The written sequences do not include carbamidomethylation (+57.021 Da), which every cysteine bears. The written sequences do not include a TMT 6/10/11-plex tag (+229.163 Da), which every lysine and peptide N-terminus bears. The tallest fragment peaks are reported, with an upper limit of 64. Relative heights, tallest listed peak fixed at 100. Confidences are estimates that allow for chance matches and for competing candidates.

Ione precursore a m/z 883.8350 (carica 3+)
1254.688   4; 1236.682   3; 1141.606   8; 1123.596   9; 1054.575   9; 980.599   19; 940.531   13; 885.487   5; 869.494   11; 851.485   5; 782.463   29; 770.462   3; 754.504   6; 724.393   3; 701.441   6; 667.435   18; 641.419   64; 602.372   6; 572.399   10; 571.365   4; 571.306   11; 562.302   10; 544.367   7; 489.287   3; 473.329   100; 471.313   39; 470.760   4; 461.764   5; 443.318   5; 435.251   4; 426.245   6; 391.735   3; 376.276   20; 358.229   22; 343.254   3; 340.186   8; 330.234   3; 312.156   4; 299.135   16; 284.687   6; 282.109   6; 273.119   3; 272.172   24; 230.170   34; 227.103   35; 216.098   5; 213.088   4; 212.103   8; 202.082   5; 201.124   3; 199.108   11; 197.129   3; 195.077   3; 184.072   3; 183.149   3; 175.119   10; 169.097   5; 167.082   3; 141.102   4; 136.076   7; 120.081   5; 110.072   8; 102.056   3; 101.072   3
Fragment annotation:
m/z 376.276: y1
m/z 473.329: y2
m/z 544.367: y3
m/z 641.419: y4
m/z 754.504: y5
m/z 980.599: y7
m/z 358.229: b1
m/z 471.313: b2
m/z 667.435: b4
m/z 782.463: b5
m/z 869.494: b6
m/z 940.531: b7
m/z 1054.575: b8
m/z 1141.606: b9
m/z 1254.688: b10
m/z 851.485: b6-H2O
m/z 1123.596: b9-H2O
m/z 1236.682: b10-H2O
m/z 330.234: a1
m/z 443.318: a2
m/z 141.102: PA-CO internal
m/z 169.097: PA internal
m/z 184.072: NS-H2O internal
m/z 197.129: PV internal
m/z 199.108: PE-CO internal
m/z 201.124: SL internal
m/z 202.082: NS internal
m/z 216.098: SQ internal
m/z 227.103: PE internal
m/z 273.119: SAN internal
m/z 312.156: PVD internal
m/z 340.186: PEI internal
m/z 101.072: immonium Q
m/z 102.056: immonium E
m/z 230.170: whole tag
Peptide call: QLPVDSANSLSQTVPEIPAPK (99%)
PTMs: only the fixed ones
Elemental formula: C112[13C]8H199N27[15N]2O37
Calculated mass: 2648.4791 Da
Bonds covered: 15 of 20
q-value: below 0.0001
Organism: Mus musculus
Neutral mass: 2648.483 Da
Stretches of unproven order: P3-V4, S11-V14, P15-E16

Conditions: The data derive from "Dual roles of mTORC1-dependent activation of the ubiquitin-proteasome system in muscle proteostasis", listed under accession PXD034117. The biological source of the sample is Mus musculus. Sample conditions: material: skeletal muscle. Enzyme used for proteolysis: trypsin. Acquisition was done on Q Exactive HF.